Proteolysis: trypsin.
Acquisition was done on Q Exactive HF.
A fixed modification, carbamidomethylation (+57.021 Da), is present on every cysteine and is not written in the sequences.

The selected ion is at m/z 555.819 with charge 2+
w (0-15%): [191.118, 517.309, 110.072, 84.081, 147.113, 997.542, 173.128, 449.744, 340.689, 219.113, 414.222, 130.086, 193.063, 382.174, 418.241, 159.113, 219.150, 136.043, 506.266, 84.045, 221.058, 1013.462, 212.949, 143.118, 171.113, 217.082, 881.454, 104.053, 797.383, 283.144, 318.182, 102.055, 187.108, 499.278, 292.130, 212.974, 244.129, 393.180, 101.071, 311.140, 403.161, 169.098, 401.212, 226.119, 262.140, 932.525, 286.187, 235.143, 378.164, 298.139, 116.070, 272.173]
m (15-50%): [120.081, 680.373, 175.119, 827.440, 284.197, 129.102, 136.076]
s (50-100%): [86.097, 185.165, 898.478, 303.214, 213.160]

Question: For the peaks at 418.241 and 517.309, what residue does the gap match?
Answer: The peaks are 99.068 apart, matching valine (V) with residue mass 99.068.

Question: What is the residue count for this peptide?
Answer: Its length is 9 residues.

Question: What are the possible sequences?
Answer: IVAFYVDKR
How sure: secure, 99%
Other candidates: none close

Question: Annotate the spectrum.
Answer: y1 175.119, y2 303.214, y3 418.241, y4 517.309, y5 680.373, y5(2+) 340.689, y6 827.440, y6(2+) 414.222, y7 898.478, y7(2+) 449.744, y8 997.542, y8(2+) 499.278, b2 213.160, b3 284.197, y2-NH3 286.187, y3-NH3 401.212, y7-NH3 881.454, a2 185.165, int. VA-CO 143.118, int. VA 171.113, int. AF-CO 191.118, int. AF 219.113, int. DK 244.129, int. FY-CO 283.144, int. FY 311.140, int. VAF 318.182, int. YVD 378.164, int. AFY 382.174, imm. K-NH3 84.081, imm. L/I 86.097, imm. F 120.081, imm. Y 136.076

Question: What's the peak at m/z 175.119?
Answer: m/z 175.119 is due to y1, that is, the last residue (R), charge 1+.